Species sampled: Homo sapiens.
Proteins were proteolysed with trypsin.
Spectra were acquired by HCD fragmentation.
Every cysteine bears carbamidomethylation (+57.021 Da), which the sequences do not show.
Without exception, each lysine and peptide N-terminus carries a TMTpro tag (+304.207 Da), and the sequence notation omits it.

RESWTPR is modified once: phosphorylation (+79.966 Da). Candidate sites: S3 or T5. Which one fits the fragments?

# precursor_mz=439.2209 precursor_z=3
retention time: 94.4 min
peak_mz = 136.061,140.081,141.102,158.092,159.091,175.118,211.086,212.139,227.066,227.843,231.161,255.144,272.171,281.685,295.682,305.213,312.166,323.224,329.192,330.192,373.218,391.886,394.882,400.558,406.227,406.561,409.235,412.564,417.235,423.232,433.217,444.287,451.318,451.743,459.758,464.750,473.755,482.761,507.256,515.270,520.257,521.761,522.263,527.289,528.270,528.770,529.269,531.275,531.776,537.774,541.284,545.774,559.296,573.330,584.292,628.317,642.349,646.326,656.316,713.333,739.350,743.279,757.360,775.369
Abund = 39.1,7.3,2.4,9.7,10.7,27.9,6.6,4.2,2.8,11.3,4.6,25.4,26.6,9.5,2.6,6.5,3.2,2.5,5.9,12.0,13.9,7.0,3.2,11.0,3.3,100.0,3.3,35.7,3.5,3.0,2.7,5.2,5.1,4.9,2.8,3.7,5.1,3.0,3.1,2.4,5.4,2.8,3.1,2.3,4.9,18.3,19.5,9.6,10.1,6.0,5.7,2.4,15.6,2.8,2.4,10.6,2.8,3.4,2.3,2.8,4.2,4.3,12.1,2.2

S3, not T5, is consistent with y3+ at 373.218 and y4+ at 559.296. Result: site S3, RES(+79.97)WTPR.

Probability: 99%
Annotated peaks:
y1-NH3+ 158.092
imm. W 159.091
y1+ 175.118
b1++ 231.161
y2-NH3+ 255.144
y2+ 272.171
b2++ 295.682
tag ion 305.213
b3-H3PO4++ 330.192
y3+ 373.218
precursor-H3PO4+++ 406.561
b4-H3PO4++ 423.232
precursor-H2O+++ 433.217
b5-H3PO4++ 473.755
y4-H2O+ 541.284
y4+ 559.296
b2-NH3+ 573.330
y5-H3PO4+ 628.317
b3-H2O+ 739.350
b3+ 757.360